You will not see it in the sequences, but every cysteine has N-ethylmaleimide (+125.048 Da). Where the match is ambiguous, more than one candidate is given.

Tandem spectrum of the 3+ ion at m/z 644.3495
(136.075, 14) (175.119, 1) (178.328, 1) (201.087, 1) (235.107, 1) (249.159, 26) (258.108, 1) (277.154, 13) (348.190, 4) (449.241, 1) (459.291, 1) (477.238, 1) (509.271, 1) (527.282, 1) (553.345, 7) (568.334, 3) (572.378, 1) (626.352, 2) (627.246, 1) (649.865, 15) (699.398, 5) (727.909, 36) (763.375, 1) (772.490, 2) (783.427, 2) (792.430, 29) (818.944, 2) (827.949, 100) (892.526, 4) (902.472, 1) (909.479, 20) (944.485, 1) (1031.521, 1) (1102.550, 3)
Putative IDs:
1. LYAEGVYSRPIEPPIAR (confidence 0.99)
Calculated monoisotopic mass: 1930.0312 Da; Error: -2.4 ppm; Matched intensity: 94%; Backbone bonds with an ion: 10 of 16; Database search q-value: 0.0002; Observed mass: 1930.027 Da; Order not shown by the fragments: S8-R9, P10-E12, P13-A16
Ions assigned:
ion	m/z
Y immonium	136.075
y_1	175.119
int(AE)	201.087
int(YA)	235.107
a_2	249.159
int(AEG)	258.108
b_2	277.154
b_3	348.190
a_4	449.241
b_4	477.238
y_5	553.345
y_10²⁺	568.334
y_11²⁺	649.865
y_12²⁺	699.398
y_13²⁺	727.909
y_14-H2O²⁺	783.427
y_14²⁺	792.430
y_15-H2O²⁺	818.944
y_15²⁺	827.949
y_8	892.526
y_16²⁺	909.479
Likely interfering peptide: TRPLSTSSNSESILAQLK (3+), giving y_4 459.291, y_5 572.378, y_7 772.490, b_9 944.485

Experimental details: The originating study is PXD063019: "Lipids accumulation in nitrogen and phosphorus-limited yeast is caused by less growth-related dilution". Species listed for the study: Yarrowia lipolytica and Rhodotorula toruloides. Sample details: strain: IFO0880; material: cells; method: label-free data-dependent acquisition, Orbitrap Fusion Lumos. Digest: trypsin. The method of fragmentation was HCD.